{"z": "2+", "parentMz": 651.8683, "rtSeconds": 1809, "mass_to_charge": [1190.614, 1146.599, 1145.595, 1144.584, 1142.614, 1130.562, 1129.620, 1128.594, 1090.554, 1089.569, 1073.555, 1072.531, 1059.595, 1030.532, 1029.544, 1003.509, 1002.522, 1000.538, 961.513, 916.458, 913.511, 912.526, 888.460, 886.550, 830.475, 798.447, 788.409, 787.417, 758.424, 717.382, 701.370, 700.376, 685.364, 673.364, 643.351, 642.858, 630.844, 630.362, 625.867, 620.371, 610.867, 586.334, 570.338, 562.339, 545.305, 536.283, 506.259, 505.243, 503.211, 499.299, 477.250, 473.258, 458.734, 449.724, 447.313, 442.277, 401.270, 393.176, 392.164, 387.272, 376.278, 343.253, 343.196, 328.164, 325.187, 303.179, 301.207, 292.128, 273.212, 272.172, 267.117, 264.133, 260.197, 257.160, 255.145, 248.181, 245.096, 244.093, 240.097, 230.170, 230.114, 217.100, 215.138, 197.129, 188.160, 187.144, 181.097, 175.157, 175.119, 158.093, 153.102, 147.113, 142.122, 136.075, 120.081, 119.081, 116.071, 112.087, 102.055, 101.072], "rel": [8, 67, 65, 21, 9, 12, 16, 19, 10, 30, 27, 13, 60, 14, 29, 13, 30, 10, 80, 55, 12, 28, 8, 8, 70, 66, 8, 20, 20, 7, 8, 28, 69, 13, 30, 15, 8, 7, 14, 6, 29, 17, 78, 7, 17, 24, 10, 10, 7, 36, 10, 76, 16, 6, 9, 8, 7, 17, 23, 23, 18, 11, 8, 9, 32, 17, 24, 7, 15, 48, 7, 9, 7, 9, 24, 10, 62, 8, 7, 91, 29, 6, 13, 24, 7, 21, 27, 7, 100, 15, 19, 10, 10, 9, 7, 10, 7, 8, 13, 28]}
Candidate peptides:
* (tmt)-AGDLSNELVR	probable, 90%
Explained intensity: 30%; Cleavages seen: 8 of 9; Protein's organism: Mus musculus; Measured neutral mass: 1301.722 Da; Residues whose order the peaks leave open: G2-D3
Fragment annotation:
102.055,imm(E)
112.087,imm(R-NH3)
158.093,y1-NH3
175.119,y1
230.170,cleaved tag
257.160,y2-NH3
273.212,a1
301.207,b1
387.272,y3
473.258,b3
586.334,b4
630.362,y5
642.858,precursor-H2O(2+)
643.351,precursor-NH3(2+)
673.364,b5
717.382,y6
787.417,b6
830.475,y7
888.460,a7
916.458,b7
1002.522,y9
1029.544,b8

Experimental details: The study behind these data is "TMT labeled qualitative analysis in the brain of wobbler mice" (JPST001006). The sample comes from Mus musculus. Peptides were generated by digestion with trypsin. Which instrument? Q Exactive.